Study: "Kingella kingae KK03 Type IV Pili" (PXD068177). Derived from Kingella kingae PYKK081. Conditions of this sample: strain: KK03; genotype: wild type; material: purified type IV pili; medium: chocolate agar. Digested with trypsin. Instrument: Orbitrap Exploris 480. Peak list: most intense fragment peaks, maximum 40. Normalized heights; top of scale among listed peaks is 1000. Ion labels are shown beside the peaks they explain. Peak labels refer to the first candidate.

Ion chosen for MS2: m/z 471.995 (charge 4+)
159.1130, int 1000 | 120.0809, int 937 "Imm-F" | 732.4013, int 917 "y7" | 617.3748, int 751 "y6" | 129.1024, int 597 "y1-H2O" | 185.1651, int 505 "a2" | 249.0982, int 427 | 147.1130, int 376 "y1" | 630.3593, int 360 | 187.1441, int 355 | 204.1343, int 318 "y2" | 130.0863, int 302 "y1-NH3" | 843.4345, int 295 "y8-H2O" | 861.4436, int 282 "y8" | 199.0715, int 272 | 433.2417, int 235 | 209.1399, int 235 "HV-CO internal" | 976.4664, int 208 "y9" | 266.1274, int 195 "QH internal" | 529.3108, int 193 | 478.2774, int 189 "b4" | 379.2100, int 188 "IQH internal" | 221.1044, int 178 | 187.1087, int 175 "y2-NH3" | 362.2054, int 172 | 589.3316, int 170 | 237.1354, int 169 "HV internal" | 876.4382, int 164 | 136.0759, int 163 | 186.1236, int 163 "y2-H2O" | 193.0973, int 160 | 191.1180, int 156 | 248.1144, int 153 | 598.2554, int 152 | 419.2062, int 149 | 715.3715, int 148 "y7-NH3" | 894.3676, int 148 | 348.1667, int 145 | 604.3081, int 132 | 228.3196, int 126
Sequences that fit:
* VIQHVAFNDEDGRLSGK, fairly high
Residues the ladder does not order: V1-H4, V5-N8, G12-S15